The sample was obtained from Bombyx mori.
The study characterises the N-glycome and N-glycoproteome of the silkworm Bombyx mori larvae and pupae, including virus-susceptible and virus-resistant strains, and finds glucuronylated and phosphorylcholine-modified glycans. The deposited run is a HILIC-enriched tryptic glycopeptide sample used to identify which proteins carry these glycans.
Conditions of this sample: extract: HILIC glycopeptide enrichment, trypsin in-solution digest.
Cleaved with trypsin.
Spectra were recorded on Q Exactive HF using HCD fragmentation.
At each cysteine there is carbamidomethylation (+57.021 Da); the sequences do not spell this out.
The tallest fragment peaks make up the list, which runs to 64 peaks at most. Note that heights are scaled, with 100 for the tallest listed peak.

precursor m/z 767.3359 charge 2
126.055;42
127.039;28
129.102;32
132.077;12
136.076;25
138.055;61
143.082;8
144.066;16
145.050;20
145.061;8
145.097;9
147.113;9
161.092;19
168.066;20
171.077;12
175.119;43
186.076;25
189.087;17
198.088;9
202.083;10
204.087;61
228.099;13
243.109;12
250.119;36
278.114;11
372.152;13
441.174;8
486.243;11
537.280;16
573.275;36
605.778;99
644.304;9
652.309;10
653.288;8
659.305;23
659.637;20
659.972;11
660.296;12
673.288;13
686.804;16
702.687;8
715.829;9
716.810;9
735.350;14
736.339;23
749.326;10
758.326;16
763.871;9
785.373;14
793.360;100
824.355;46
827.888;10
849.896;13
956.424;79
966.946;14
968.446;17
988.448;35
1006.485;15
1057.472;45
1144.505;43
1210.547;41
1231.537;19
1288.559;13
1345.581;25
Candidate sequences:
1. TSGGSSTYGYSSSHR (very strong)
PTMs: none; Calculated mass: 1532.6492 Da; Precursor error: +5.3 ppm; Explained intensity: 39%
Fragment annotation:
mz,ion
136.08,imm. Y
161.09,a2
171.08,b2-H2O
175.12,y1
189.09,b2
202.08,internal SGG
228.10,b3-H2O
372.15,b5-H2O
486.24,y4
573.28,y5
673.29,y13²⁺
716.81,y14²⁺
736.34,y6
758.33,parent-H2O²⁺
793.36,y7
956.42,y8
1057.47,y9
1144.51,y10
1231.54,y11
1288.56,y12
1345.58,y13